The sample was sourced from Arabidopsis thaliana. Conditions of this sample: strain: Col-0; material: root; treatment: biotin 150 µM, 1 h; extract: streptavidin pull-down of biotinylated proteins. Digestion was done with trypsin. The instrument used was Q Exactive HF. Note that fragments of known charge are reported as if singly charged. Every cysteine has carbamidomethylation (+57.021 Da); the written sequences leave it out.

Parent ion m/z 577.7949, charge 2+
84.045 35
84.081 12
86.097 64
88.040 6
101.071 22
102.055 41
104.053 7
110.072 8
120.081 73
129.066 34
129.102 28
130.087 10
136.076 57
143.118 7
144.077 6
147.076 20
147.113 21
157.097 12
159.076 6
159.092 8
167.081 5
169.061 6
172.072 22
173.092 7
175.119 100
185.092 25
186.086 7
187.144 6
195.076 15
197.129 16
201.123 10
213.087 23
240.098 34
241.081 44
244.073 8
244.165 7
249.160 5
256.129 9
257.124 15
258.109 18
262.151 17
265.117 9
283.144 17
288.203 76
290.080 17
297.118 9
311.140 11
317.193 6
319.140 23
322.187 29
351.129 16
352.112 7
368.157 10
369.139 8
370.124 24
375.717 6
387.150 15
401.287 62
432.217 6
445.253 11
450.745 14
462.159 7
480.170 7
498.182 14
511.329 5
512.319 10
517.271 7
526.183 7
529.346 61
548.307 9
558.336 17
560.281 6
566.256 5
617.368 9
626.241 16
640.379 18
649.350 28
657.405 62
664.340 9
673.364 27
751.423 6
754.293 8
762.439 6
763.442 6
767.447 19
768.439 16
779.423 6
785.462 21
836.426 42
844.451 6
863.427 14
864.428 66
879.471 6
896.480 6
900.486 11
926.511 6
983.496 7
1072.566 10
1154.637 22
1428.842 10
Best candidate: [-17.0265]-QEEQQQLLR [confident]
Molecular formula: C48H79N15O18; Intensity explained: 40%; Backbone bonds with an ion: 7 of 8; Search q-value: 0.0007; Measured neutral mass: 1153.575 Da; Residues the ladder does not order: Q1-E2
Annotation:
- 84.045: a1
- 86.097: immonium L/I
- 101.071: immonium Q
- 102.055: immonium E
- 175.119: y1
- 213.087: a2
- 241.081: b2
- 288.203: y2
- 352.112: b3-H2O
- 369.139: internal EEQ-H2O
- 370.124: b3
- 387.150: internal EEQ
- 401.287: y3
- 480.170: b4-H2O
- 498.182: b4
- 512.319: y4-NH3
- 529.346: y4
- 626.241: b5
- 640.379: y5-NH3
- 657.405: y5
- 754.293: b6
- 768.439: y6-NH3
- 785.462: y6